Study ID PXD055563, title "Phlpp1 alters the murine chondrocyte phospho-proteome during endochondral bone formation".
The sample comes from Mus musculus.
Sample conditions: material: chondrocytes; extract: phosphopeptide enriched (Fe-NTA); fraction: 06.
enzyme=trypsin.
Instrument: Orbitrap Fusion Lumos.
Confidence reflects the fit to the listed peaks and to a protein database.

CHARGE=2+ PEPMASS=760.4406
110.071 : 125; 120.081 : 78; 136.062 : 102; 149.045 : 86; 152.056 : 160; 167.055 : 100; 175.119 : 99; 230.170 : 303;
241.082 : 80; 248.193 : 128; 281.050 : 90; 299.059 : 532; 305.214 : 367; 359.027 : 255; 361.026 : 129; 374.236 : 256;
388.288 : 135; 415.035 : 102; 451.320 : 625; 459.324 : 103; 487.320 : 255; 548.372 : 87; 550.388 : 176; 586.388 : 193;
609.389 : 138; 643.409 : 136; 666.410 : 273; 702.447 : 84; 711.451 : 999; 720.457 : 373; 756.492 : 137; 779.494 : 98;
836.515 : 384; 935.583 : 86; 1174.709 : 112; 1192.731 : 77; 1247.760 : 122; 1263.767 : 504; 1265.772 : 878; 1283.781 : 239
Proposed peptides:
  [TMTpro]-S[Phospho]LVGLGGTK[TMTpro] [firm]
Modified residues: a TMTpro tag on the N-terminus, phosphorylation on S1 and a TMTpro tag on K9; Precursor mass error: -0.1 ppm; Intensity explained: 40%; Backbone bonds with an ion: 6 of 8; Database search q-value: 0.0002; From protein: Keratin, type II cytoskeletal 2 epidermal (KRT2, P35908); Position in protein: 62-70; Observed mass: 1518.867 Da
Identified fragments: 305.214 (whole tag), 451.320 (y1), 487.320 (b2-H3PO4), 586.388 (b3-H3PO4), 609.389 (y3), 643.409 (b4-H3PO4), 666.410 (y4), 711.451 (precursor-H3PO4^2), 756.492 (b5-H3PO4), 779.494 (y5), 836.515 (y6), 935.583 (y7)